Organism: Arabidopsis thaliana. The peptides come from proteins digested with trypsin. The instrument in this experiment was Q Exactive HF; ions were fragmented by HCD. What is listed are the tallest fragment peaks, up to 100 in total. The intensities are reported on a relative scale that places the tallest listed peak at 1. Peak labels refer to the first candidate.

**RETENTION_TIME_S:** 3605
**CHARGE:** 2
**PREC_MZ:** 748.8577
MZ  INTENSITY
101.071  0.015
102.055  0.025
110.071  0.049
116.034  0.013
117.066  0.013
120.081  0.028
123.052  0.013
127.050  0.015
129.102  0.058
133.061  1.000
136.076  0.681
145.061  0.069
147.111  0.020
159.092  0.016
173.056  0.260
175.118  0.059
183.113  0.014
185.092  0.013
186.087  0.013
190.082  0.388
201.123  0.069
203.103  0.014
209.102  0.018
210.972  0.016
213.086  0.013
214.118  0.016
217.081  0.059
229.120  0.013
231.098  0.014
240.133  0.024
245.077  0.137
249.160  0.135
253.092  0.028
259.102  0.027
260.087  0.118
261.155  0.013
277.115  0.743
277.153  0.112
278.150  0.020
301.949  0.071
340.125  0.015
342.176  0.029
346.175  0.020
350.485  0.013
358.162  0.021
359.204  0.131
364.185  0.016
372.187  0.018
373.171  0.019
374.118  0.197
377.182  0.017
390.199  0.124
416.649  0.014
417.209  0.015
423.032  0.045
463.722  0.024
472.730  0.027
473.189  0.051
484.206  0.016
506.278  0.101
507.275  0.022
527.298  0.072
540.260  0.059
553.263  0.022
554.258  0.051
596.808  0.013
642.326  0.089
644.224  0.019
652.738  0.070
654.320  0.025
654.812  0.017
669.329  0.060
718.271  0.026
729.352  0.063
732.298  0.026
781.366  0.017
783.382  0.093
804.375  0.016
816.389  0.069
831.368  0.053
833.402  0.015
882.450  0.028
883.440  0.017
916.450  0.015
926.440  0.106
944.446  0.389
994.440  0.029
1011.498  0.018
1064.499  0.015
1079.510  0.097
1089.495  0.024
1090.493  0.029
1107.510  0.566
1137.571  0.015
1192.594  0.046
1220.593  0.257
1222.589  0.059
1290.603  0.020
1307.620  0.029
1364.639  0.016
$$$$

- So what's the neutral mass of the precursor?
  It is 1495.701 Da, since (m/z − 1.00728) × 2 gives that value.

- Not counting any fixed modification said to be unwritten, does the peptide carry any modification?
  No, nothing to report.

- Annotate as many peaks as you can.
  - immonium Q, 101.07
- immonium H, 110.07
- y1-NH3, 116.03
- int SG-CO, 117.07
- int SG-H2O, 127.05
- y1, 133.06
- immonium Y, 136.08
- int SG, 145.06
- y2-NH3, 173.06
- int IS-H2O, 183.11
- y2, 190.08
- int IS, 201.12
- a2, 249.16
- int HD, 253.09
- y3-H2O, 259.10
- y3-NH3, 260.09
- y3, 277.12
- b2, 277.15
- int HDS, 340.13
- int YIS-H2O, 346.18
- int YIS, 364.19
- y4-H2O, 372.19
- y4-NH3, 373.17
- y4, 390.20
- b8-H2O 2+, 463.72
- b8 2+, 472.73
- b4, 527.30
- y5, 553.26
- b9 2+, 554.26
- b5, 642.33
- b11 2+, 654.32
- b6, 729.35
- b7, 816.39
- a8, 916.45
- b8-H2O, 926.44
- b8, 944.45
- a9, 1079.51
- b9-H2O, 1089.50
- b9-NH3, 1090.49
- b9, 1107.51
- a10, 1192.59
- b10, 1220.59
- b11-NH3, 1290.60
- b11, 1307.62
- b12, 1364.64

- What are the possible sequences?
  YLIHDSSQYISGN
Est. probability: 99%
Could also be: -

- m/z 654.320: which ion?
  m/z 654.320 is identified as b11 2+, representing the first 11 residues (YLIHDSSQYIS), charge 2+.